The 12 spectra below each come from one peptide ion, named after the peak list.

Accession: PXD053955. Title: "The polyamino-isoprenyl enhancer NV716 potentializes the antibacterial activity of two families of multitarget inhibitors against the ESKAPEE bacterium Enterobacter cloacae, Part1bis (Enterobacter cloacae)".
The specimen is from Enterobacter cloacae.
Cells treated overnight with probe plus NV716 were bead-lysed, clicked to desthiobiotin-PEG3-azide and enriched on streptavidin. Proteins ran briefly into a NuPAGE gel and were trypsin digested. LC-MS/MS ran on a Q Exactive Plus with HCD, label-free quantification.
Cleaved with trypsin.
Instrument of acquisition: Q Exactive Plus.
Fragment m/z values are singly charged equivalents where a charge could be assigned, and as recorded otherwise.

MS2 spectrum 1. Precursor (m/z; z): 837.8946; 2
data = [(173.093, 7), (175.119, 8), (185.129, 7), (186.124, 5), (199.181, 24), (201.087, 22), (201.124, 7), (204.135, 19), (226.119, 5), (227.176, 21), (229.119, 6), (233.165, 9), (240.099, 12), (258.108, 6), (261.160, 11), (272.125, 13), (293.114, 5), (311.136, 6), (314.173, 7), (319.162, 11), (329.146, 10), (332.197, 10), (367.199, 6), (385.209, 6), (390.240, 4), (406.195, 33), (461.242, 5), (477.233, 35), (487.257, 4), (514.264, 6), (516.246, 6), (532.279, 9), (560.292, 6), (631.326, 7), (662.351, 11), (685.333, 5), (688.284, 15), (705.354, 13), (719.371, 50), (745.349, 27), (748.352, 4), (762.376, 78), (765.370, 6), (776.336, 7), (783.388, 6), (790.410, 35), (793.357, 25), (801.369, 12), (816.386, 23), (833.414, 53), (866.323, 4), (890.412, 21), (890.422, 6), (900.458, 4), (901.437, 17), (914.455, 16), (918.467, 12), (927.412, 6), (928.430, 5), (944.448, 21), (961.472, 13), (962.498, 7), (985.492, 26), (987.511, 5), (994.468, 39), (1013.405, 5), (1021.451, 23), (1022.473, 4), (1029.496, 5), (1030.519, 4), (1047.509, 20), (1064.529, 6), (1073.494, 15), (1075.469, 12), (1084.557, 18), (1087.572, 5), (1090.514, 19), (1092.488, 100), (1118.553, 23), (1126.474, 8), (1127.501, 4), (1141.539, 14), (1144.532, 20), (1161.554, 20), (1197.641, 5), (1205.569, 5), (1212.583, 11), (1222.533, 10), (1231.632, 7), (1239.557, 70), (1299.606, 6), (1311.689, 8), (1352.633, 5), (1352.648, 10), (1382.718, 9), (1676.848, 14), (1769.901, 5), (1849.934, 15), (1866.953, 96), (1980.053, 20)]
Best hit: EVFSAFPDSEMFLR
Assignment confidence: highly likely
Assignments: y1 +R (175.119), y8 (994.468), y9 +F (1141.539), y10 +A (1212.583), y11 +S (1299.606), b2 +EV (229.119), b5-H2O (516.246), a2 (201.124)

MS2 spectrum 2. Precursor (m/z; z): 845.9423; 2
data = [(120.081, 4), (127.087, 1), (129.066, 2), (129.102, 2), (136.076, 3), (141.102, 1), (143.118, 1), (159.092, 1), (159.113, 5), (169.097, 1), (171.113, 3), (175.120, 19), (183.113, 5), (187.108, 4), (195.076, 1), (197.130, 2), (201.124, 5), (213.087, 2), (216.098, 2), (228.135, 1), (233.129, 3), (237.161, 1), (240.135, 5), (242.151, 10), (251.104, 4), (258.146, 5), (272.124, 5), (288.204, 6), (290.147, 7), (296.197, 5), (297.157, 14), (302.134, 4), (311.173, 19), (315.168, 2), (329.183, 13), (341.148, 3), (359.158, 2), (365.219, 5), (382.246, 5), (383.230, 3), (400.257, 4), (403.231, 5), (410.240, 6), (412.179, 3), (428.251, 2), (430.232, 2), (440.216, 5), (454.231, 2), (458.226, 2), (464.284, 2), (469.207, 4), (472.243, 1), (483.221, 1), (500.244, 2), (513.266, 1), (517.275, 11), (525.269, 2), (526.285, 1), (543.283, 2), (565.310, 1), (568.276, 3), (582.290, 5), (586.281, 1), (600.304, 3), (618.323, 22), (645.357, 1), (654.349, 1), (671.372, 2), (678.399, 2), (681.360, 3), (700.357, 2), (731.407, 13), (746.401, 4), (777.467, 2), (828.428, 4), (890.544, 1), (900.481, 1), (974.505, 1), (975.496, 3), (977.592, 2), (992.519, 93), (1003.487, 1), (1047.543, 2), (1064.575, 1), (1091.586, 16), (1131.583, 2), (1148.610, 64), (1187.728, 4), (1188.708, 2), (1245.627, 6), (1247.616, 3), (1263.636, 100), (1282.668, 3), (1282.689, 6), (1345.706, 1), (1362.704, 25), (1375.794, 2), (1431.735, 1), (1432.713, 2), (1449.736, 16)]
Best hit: AGLSVDGVFNLTNIDR
Assignment confidence: almost certain
Assignments: y1 +R (175.120), y2 +D (290.147), y3 +I (403.231), y4 +N (517.275), y5 +T (618.323), y6 +L (731.407), y8 +FN (992.519), y9 +V (1091.586), y10 +G (1148.610), y11 +D (1263.636), y12 +V (1362.704), y13 +S (1449.736), b2 +AG (129.066), b3 +L (242.151), b4 +S (329.183), b5 +V (428.251), b6 +D (543.283), b7 +G (600.304), y4-NH3 (500.244), y8-H2O (974.505), y8-NH3 (975.496), y10-NH3 (1131.583), y11-H2O (1245.627), y13-H2O (1431.735), y13-NH3 (1432.713), b4-H2O (311.173), b5-H2O (410.240), b6-H2O (525.269), b7-H2O (582.290), b8-H2O (681.360), b9-H2O (828.428), a5 (400.257), internal GL-CO (143.118), internal SV-CO (159.113), internal SV-H2O (169.097), internal GL (171.113), internal LS-H2O (183.113), internal SV (187.108), internal LS (201.124), internal TN (216.098), internal NL (228.135), internal GLS-H2O (240.135), internal GLS (258.146), internal VDG (272.124), internal SVD (302.134), internal SVDG (359.158), imm. F (120.081)

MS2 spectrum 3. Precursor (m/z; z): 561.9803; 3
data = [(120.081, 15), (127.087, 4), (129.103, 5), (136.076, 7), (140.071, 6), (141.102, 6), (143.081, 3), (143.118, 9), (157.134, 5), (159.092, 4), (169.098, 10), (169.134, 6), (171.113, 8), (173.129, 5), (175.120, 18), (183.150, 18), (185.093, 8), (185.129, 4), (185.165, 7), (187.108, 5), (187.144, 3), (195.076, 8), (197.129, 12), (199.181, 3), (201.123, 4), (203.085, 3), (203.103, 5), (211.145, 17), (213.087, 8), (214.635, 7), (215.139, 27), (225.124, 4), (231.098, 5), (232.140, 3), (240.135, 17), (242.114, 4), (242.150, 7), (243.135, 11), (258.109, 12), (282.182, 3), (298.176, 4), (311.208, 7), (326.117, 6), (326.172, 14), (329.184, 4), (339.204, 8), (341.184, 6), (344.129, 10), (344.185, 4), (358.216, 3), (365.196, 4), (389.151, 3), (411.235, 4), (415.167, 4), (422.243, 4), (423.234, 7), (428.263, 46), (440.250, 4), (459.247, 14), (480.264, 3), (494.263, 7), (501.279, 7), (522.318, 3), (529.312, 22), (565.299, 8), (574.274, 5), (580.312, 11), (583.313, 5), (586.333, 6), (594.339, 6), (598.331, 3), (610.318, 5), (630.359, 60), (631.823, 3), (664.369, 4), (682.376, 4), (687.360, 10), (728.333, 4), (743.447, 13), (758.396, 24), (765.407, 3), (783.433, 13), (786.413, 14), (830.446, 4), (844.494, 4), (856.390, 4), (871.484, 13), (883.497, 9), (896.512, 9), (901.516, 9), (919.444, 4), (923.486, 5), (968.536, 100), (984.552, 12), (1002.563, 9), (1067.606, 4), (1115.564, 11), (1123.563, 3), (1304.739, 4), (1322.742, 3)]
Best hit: ELTPAAVTGTLTTPVGR
Assignment confidence: almost certain
Assignments: y1 +R (175.120), y2 +G (232.140), y4 +PV (428.263), y4^2+ (214.635), y5 +T (529.312), y6 +T (630.359), y7 +L (743.447), y8 +T (844.494), y9 +G (901.516), y10 +T (1002.563), b2 +EL (243.135), b3 +T (344.185), b6 +PAA (583.313), b7 +V (682.376), b8 +T (783.433), y4-NH3 (411.235), y9-H2O (883.497), y10-H2O (984.552), y14-H2O (1322.742), b2-H2O (225.124), b3-H2O (326.172), b5-H2O (494.263), b6-H2O (565.299), b7-H2O (664.369), b10-H2O (923.486), a2 (215.139), internal PAA (240.135), internal AAV (242.150), internal TPV (298.176), internal AVTG (329.184), internal PAAV (339.204), internal TPAA (341.184), internal PAAVT (440.250)

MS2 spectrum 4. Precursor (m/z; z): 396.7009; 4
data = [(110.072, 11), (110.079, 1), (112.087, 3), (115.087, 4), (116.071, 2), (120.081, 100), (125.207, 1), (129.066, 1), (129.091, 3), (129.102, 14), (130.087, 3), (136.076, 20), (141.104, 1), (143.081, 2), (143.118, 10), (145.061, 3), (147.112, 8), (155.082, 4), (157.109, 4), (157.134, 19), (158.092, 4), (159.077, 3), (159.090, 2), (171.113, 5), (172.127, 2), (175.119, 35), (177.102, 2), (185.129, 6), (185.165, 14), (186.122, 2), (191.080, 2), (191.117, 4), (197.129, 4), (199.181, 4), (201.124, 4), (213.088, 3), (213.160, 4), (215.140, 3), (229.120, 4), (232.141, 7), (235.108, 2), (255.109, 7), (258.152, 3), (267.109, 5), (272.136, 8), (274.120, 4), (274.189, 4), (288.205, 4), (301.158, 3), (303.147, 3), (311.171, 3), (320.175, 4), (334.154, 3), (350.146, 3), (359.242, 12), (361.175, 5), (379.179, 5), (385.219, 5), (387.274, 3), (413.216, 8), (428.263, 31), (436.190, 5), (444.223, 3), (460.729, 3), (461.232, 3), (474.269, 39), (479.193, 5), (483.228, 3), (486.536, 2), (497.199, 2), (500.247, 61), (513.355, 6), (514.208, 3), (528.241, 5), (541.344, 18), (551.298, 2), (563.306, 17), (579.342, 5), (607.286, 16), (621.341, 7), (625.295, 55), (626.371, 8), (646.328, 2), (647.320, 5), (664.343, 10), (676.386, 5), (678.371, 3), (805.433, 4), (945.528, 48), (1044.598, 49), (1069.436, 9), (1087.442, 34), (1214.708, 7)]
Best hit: DRIDFQALPDHEK
Assignment confidence: almost certain
Assignments: y1 +K (147.112), y3 +HE (413.216), y4 +D (528.241), y5 +P (625.295), b2 +DR (272.136), b3 +I (385.219), b4 +D (500.247), b5 +F (647.320), y1-H2O (129.102), y1-NH3 (130.087), y5-H2O (607.286), y6-NH3^2+ (361.175), y8-NH3^2+ (460.729), b2-NH3 (255.109), b4-NH3 (483.228), internal PDH (350.146), internal PDHE (479.193), imm. H (110.072), imm. R-NH3 (112.087), imm. F (120.081)

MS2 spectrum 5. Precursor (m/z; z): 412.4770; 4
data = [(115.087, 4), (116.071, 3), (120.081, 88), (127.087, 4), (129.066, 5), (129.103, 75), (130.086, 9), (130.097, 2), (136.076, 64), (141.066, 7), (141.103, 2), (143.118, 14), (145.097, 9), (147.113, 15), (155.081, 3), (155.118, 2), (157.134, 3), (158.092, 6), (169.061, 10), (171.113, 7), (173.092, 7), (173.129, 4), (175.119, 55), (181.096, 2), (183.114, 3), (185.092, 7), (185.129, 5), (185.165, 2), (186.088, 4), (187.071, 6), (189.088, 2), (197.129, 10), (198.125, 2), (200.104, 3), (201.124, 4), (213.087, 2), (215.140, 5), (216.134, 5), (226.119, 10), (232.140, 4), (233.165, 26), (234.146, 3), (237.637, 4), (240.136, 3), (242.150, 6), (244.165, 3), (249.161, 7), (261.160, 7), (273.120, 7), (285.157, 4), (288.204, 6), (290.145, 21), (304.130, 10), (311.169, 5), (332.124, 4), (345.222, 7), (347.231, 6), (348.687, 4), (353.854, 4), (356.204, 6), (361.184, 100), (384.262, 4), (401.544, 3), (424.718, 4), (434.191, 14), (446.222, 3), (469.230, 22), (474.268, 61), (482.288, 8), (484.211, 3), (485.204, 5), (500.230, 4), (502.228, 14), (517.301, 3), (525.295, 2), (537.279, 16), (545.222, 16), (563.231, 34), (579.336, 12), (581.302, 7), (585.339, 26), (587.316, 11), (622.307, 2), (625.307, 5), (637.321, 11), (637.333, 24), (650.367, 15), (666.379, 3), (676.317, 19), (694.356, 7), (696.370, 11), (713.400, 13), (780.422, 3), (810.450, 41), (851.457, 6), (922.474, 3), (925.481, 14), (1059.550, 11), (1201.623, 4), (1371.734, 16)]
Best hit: FKGIAAHAANSPHLGR
Assignment confidence: almost certain
Assignments: y1 +R (175.119), y2 +G (232.140), y3 +L (345.222), y4 +H (482.288), y5 +P (579.336), y6 +S (666.379), y7 +N (780.422), y8 +A (851.457), y9 +A (922.474), y10 +H (1059.550), y10^3+ (353.854), y12 +AA (1201.623), y14 +GI (1371.734), y1-NH3 (158.092), imm. F (120.081)

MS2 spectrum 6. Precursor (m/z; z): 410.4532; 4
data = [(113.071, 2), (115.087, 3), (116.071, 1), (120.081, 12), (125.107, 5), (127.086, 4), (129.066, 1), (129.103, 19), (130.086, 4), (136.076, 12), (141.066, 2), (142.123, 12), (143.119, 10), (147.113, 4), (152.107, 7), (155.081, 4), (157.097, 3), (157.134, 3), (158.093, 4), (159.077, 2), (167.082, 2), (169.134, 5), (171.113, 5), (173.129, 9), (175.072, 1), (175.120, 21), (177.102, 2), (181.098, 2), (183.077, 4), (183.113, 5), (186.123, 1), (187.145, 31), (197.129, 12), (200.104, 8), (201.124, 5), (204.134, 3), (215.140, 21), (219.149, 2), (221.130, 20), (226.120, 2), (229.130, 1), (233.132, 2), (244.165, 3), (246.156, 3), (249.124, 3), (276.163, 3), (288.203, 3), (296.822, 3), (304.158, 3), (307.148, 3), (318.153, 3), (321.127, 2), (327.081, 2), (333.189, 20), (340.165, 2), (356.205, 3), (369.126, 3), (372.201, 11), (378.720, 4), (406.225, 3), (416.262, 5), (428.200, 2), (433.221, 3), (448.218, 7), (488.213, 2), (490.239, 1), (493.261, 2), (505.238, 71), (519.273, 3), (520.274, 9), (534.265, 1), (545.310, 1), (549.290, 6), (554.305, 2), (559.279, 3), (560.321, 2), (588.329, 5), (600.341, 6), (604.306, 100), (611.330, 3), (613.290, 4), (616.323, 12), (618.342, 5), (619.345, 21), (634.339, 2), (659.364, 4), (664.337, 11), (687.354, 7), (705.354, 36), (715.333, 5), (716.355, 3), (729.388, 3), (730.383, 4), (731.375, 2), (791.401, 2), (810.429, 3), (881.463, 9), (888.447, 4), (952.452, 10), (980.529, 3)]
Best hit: RGGTPFAPGANPM(+15.99)HGR
Assignment confidence: highly likely
Assignments: y1 +R (175.120), y5 (613.290), y5^2+ (307.148), y8^2+ +GAN (428.200), y9 +P (952.452), y9^3+ (318.153), b4 (372.201), b6 +PF (616.323), b7 +A (687.354), y1-NH3 (158.093), y5-CH4SO (549.290), y9-CH4SO (888.447), a6 (588.329), a7 (659.364), internal APG (226.120), internal PGAN (340.165), imm. F (120.081)

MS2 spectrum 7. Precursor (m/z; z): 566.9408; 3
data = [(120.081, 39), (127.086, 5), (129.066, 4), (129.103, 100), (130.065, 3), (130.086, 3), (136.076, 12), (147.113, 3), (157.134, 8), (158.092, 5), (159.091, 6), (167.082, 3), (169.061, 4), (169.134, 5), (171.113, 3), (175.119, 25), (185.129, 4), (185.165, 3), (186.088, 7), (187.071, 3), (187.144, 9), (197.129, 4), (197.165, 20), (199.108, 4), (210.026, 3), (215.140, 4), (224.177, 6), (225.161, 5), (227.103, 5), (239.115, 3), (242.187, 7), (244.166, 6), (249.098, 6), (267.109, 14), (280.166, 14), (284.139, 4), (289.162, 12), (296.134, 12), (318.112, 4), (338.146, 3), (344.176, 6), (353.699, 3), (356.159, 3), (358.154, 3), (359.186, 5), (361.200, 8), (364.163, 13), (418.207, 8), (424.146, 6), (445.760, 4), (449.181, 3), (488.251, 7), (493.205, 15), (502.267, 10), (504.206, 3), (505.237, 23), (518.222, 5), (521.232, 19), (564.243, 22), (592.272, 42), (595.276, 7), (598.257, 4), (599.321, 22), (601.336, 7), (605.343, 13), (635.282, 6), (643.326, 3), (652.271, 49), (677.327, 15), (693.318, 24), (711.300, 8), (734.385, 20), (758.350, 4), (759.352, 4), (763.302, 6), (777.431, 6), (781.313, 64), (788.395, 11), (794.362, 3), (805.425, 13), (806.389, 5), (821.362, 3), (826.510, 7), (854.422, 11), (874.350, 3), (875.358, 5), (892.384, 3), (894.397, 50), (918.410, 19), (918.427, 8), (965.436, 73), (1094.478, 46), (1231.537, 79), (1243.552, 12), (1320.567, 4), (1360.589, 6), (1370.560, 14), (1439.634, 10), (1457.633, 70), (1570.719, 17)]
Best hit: KLPEHEALEMC(+57.02)WR
Assignment confidence: almost certain
Assignments: y1 +R (175.119), y2 +W (361.200), y3 +C(+57.02) (521.232), y4 +M (652.271), y5 +E (781.313), y6 +L (894.397), y7 +A (965.436), y8 +E (1094.478), y9 +H (1231.537), y10 +E (1360.589), y11 +P (1457.633), y12 +L (1570.719), b2 +KL (242.187), b5 +PEH (605.343), b6 +E (734.385), b7 +A (805.425), y1-NH3 (158.092), y2-NH3 (344.176), y3-NH3 (504.206), y5-H2O (763.302), y11-H2O (1439.634), b2-H2O (224.177), b2-NH3 (225.161), b6-NH3^2+ (359.186), b7-NH3 (788.395), a7 (777.431), internal AL-CO (157.134), internal AL (185.129), internal PE-CO (199.108), internal PE (227.103), internal EH-CO (239.115), internal EH-H2O (249.098), internal EH (267.109), internal HEA (338.146), internal PEH (364.163), internal PEHE (493.205), internal PEHEA (564.243), internal PEHEAL (677.327), imm. W (159.091)

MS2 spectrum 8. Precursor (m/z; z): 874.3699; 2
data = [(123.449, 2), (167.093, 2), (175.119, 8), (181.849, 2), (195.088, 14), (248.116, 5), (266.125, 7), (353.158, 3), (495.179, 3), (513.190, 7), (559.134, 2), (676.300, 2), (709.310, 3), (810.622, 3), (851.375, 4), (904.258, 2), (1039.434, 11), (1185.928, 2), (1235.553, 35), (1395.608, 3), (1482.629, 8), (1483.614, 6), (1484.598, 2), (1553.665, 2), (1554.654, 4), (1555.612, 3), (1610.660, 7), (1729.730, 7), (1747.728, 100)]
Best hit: HGASC(+57.02)PVGMGVSC(+57.02)SADR
Assignment confidence: almost certain
Assignments: y1 +R (175.119), y8 (851.375), y10 +GM (1039.434), y12 +PV (1235.553), y14 +SC(+57.02) (1482.629), y15 +A (1553.665), y16 +G (1610.660), b2 +HG (195.088), b3 +A (266.125), b4 +S (353.158), b5 +C(+57.02) (513.190), b7 +PV (709.310), b3-H2O (248.116), b5-H2O (495.179), b16-H2O (1555.612), a2 (167.093), parent (1747.728)

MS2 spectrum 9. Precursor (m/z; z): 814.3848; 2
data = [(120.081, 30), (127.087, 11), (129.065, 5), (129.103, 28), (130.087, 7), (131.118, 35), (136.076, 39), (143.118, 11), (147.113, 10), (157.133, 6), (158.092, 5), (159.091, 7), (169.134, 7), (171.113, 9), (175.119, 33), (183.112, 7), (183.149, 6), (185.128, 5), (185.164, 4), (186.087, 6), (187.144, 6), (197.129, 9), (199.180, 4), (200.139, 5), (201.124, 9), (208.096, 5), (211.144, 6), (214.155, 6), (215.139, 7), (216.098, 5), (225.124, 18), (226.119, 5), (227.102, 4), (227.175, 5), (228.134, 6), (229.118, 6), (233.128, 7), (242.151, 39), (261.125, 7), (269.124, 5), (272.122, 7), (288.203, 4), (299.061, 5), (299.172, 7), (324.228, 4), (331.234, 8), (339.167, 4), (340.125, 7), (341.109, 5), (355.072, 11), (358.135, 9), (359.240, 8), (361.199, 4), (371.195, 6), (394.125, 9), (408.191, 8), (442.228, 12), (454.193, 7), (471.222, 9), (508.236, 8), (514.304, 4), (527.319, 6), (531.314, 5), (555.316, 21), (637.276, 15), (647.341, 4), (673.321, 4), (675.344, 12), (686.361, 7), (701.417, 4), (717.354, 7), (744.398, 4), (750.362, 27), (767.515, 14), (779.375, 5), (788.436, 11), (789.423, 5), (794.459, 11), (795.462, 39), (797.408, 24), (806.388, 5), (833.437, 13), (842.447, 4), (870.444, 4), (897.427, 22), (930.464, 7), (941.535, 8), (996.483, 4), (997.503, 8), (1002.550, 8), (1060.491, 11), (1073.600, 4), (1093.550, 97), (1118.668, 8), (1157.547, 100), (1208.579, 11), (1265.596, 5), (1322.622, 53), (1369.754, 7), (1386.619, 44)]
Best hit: LQGGDPYFLEM(+15.99)WR
Assignment confidence: almost certain
Assignments: y1 +R (175.119), y2 +W (361.199), y3 +M(+15.99) (508.236), y4 +E (637.276), y5 +L (750.362), y6 +F (897.427), y7 +Y (1060.491), y8 +P (1157.547), y11 +GGD (1386.619), b2 +LQ (242.151), b3 +G (299.172), b5 +GD (471.222), y1-NH3 (158.092), y5-CH4SO (686.361), y6-CH4SO (833.437), y8-CH4SO (1093.550), y9-CH4SO (1208.579), y10-CH4SO (1265.596), y11-CH4SO (1322.622), b2-NH3 (225.124), b4-NH3 (339.167), b5-NH3 (454.193), a2 (214.155), internal QGGD (358.135), internal PYF (408.191), imm. F (120.081), imm. Y (136.076), imm. W (159.091)

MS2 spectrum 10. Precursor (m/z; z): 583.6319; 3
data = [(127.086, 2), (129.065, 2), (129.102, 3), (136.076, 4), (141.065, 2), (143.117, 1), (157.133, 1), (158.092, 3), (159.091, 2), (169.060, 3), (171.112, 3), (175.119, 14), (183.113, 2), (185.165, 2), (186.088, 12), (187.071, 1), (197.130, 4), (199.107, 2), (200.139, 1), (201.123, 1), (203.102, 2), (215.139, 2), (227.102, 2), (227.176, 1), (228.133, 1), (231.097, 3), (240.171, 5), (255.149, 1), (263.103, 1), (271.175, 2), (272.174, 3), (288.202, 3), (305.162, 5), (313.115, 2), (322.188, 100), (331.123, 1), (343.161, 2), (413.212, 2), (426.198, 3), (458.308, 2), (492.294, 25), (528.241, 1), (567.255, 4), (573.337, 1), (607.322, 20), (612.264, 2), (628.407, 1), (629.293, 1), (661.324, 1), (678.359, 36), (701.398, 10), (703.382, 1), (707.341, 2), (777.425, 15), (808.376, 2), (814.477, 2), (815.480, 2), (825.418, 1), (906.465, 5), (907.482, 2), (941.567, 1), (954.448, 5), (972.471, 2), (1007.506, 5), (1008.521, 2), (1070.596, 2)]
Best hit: GQLNDTLTEVADGFLR
Assignment confidence: almost certain
Assignments: y1 +R (175.119), y2 +L (288.202), y4 +GF (492.294), y5 +D (607.322), y6 +A (678.359), y7 +V (777.425), y8 +E (906.465), y9 +T (1007.506), b2 +GQ (186.088), b4 +LN (413.212), b5 +D (528.241), b6 +T (629.293), b9 +LTE (972.471), y6-NH3 (661.324), b2-NH3 (169.060), b6-NH3 (612.264), b8-H2O (825.418), b9-H2O (954.448), a2 (158.092), a3 (271.175), internal VA-CO (143.117), internal VA (171.112), internal AD (187.071), internal TL-H2O (197.130), internal LN-CO (200.139), internal TE-CO (203.102), internal TL (215.139), internal LN (228.133), internal TE (231.097), internal NDT-H2O (313.115), internal NDT (331.123), internal LND (343.161)

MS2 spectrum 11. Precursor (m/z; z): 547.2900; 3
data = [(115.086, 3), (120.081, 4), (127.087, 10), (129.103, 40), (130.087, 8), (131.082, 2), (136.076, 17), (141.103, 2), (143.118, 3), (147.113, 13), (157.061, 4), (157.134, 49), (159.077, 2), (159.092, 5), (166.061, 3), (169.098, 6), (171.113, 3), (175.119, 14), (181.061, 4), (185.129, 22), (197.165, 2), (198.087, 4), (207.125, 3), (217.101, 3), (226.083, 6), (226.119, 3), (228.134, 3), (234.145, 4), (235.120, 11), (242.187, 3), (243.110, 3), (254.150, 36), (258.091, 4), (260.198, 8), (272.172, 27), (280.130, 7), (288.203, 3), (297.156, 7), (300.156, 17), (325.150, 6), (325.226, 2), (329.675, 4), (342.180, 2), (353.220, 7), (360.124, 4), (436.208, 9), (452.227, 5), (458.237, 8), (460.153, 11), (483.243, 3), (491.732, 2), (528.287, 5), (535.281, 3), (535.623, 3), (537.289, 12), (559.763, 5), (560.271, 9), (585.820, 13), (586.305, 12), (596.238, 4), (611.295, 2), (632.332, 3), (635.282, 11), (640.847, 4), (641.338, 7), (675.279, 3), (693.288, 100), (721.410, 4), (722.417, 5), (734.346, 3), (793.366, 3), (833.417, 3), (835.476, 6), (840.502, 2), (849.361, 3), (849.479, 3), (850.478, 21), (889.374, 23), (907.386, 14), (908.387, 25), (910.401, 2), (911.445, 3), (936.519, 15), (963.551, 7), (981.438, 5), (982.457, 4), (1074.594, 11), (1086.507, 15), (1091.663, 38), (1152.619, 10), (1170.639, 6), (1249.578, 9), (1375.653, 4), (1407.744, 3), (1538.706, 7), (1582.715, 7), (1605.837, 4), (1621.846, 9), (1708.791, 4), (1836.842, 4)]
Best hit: QNVQPHTGNQYILK
Assignment confidence: almost certain
Assignments: y1 +K (147.113), y2 +L (260.198), y7 (835.476), y8 +T (936.519), y9^2+ +H (537.289), y10 +P (1170.639), y10^2+ (585.820), b2 +QN (243.110), b3 +V (342.180), y1-H2O (129.103), y1-NH3 (130.087), y2-H2O (242.187), y9-H2O^2+ (528.287), y10-H2O (1152.619), y11-H2O^2+ (640.847), y11-NH3^2+ (641.338), b2-NH3 (226.083), b3-NH3 (325.150), b4-H2O (452.227), b10-H2O (1086.507), b11-H2O (1249.578), imm. Y (136.076)

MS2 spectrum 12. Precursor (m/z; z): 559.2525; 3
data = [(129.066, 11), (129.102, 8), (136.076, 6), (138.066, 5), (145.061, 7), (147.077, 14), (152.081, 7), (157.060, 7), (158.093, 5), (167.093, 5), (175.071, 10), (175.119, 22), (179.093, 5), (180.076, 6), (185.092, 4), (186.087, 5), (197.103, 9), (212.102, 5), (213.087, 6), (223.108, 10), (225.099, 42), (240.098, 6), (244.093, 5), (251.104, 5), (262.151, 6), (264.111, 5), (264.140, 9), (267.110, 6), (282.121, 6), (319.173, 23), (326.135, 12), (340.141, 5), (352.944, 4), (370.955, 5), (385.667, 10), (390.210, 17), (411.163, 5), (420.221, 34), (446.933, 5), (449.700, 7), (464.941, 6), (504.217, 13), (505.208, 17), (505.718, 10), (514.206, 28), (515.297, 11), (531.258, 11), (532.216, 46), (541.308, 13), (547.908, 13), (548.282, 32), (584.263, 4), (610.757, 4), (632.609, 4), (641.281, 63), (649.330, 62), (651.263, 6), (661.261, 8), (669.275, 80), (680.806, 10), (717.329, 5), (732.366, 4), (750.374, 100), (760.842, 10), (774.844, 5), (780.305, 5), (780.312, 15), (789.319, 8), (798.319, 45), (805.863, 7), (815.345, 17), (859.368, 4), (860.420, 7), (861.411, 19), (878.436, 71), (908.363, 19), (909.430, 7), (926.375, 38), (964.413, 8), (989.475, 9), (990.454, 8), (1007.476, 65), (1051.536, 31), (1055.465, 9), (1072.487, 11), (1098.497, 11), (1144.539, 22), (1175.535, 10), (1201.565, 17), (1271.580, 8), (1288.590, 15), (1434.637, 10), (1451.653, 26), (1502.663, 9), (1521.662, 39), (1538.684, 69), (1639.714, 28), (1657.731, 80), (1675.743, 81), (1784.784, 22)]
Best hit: HSYSGHEQTTQTGSR
Assignment confidence: almost certain
Assignments: y1 +R (175.119), y2 +S (262.151), y3 +G (319.173), y4 +T (420.221), y5 +Q (548.282), y6 +T (649.330), y7 +T (750.374), y8 +Q (878.436), y9 +E (1007.476), y10 +H (1144.539), y11 +G (1201.565), y12 +S (1288.590), y13 +Y (1451.653), y14 +S (1538.684), b2 +HS (225.099), b5 +YSG (532.216), b6 +H (669.275), b7 +E (798.319), b8 +Q (926.375), y1-NH3 (158.093), y5-NH3 (531.258), y7-H2O (732.366), y8-H2O (860.420), y8-NH3 (861.411), y9-H2O (989.475), y9-NH3 (990.454), y13-NH3 (1434.637), y13-H2O^2+ (717.329), y14-NH3 (1521.662), y14-H2O^2+ (760.842), b6-H2O (651.263), b6-H2O^2+ (326.135), b7-H2O (780.305), b8-H2O (908.363), b9-H2O^2+ (505.208), a2 (197.103), a6 (641.281), parent (1675.743), internal SG (145.061), internal SY-CO (223.108), internal SY (251.104), internal SGH-H2O (264.111), internal HE (267.110), internal SGH (282.121), internal SGHE (411.163), imm. Y (136.076)